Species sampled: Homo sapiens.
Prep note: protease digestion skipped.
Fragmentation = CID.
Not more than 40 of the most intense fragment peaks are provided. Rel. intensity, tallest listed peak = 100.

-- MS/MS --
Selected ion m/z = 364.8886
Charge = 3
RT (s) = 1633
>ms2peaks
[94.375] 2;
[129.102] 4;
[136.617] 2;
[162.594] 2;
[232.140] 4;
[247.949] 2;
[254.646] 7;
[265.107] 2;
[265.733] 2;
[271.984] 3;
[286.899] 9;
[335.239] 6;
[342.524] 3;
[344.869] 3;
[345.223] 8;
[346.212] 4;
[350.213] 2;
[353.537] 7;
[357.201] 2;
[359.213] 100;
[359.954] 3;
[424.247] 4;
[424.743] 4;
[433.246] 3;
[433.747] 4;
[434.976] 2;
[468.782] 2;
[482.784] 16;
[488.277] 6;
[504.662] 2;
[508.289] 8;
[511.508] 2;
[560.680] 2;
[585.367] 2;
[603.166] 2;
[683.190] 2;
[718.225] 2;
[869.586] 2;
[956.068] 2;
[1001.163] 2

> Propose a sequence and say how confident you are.
KVQTKYLGR
Match confidence: very high, 99%

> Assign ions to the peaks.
[(232.140, "y2"), (345.223, "y3"), (508.289, "y4"), (254.646, "y4++"), (433.246, "y7++"), (482.784, "y8++"), (585.367, "b5"), (424.247, "y7-H2O++"), (359.213, "parent-NH3+++")]

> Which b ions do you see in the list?
b5.

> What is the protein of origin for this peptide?
Striatin-interacting protein 1 (STRIP1, Q5VSL9), residues 718 to 726.

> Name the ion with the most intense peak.
The peak at m/z 359.213 comes from parent-NH3+++, that is, the whole peptide after loss of ammonia.